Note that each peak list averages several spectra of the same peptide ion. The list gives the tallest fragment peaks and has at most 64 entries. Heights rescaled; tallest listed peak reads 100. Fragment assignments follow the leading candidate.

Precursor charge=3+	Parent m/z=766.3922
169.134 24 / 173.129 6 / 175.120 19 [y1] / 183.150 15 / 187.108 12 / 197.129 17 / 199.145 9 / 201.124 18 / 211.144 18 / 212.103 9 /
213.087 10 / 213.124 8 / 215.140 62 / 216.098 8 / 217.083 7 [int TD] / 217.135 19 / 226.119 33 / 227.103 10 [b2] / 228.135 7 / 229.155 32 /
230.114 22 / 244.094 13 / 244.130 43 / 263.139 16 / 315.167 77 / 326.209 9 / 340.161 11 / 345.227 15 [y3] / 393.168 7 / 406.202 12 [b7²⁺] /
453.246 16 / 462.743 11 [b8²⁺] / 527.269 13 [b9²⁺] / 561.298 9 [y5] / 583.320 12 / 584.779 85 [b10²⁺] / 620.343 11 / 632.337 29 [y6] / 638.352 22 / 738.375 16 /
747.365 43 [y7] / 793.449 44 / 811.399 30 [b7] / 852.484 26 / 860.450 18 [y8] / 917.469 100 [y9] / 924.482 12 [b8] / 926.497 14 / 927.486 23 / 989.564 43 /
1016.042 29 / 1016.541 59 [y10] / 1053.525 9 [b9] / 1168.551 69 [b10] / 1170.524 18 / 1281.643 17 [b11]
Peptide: PERVAEEIEDIVGIDATDAVR, very high, 99%
Mods: none
Theoretical neutral mass: 2296.1547 Da
Share of listed intensity explained: 42%
Taxon: Escherichia coli

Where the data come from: The sample originates from Escherichia coli. Fragmentation used: HCD.